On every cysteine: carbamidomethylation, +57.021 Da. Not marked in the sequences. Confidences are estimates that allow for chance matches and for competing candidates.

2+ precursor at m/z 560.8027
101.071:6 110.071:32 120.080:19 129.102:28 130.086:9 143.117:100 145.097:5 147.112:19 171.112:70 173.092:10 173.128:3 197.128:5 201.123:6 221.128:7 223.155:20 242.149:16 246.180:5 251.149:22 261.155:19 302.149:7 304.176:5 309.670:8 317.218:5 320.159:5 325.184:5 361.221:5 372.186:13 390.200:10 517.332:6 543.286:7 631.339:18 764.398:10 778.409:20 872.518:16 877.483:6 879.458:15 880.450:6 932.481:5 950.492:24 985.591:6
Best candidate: AVATFAGIENK
Match confidence: firm
Calculated mass: 1119.5924 Da; Matched intensity: 70%; Bond coverage: 7 of 10; Protein match: Electrogenic aspartate/glutamate antiporter SLC25A13, mitochondrial (SLC25A13, Q9UJS0); Residues: 643-653; Organism: Homo sapiens; Observed mass: 1119.591 Da; Order not shown by the fragments: A1-V2, A6-I8
Interpreted peaks: 147.112 = y1 | 261.155 = y2 | 390.200 = y3 | 631.339 = y6 | 778.409 = y7 | 879.458 = y8 | 950.492 = y9 | 171.112 = b2 | 242.149 = b3 | 129.102 = y1-H2O | 130.086 = y1-NH3 | 372.186 = y3-H2O | 932.481 = y9-H2O | 325.184 = b4-H2O | 543.286 = b6-H2O | 143.117 = a2 | 145.097 = internal AT-CO | 173.092 = internal AT | 302.149 = internal ATF-H2O | 320.159 = internal ATF | 120.080 = F immonium

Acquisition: The specimen is from Homo sapiens. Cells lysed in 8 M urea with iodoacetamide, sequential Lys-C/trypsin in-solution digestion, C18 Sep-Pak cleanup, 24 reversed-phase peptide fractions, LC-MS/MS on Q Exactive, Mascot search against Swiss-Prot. Recorded for this sample: run type: fraction series; strain: MHCC97H; material: cells; health: hepatocellular carcinoma; method: Q Exactive, data-dependent LC-MS/MS. The fragmentation method was HCD.